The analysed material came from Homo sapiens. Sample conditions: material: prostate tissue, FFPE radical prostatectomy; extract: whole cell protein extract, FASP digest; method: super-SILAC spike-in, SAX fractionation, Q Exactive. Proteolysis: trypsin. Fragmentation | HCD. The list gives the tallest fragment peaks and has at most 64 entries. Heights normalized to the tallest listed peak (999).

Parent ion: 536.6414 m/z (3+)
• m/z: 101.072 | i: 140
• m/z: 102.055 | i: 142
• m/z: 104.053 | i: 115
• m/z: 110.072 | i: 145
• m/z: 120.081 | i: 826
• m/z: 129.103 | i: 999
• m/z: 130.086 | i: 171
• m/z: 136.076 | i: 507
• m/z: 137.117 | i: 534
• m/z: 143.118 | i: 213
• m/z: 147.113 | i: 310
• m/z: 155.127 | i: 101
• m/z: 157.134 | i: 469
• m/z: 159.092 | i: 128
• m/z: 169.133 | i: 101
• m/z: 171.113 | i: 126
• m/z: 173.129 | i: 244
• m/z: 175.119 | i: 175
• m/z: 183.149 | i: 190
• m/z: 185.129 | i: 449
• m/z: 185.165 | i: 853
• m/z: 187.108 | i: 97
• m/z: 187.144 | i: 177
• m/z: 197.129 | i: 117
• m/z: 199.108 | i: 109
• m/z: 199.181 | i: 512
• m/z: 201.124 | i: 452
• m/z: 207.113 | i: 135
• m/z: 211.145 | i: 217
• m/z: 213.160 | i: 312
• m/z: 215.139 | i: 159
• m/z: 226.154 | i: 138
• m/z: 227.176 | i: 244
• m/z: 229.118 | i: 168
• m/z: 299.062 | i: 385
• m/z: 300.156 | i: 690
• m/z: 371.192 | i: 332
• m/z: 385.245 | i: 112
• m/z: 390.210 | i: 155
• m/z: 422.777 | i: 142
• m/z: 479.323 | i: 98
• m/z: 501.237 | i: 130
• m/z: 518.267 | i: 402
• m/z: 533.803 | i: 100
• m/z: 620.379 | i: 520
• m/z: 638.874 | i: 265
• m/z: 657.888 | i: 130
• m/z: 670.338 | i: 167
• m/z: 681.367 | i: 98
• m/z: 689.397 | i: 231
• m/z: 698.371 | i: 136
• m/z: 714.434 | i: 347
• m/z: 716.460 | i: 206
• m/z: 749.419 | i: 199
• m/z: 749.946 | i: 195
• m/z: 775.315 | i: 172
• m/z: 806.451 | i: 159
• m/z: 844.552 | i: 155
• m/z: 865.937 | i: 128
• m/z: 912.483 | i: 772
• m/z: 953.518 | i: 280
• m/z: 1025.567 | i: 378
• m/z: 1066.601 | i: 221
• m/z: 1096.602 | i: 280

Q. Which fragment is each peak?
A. 147.113: y1 +K; 620.379: y5; 749.419: y6 +E; 912.483: y7 +Y; 1025.567: y8 +I; 1096.602: y9 +A; 213.160: b2 +VL; 129.103: y1-H2O; 130.086: y1-NH3; 185.165: a2; 300.156: internal LAD; 371.192: internal ADLA; 102.055: immonium E; 120.081: immonium F; 136.076: immonium Y

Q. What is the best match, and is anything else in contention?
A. VLADLAIYEPKTFK - 99%

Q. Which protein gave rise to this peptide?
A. Large ribosomal subunit protein bL20m (MRPL20, Q9BYC9), residues 101 to 114.

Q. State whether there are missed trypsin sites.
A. 1, namely after K11.

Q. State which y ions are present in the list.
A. y1, y5, y6, y7, y8 and y9.

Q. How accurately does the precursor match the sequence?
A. The expected m/z is 536.6396, making the error +3.3 ppm.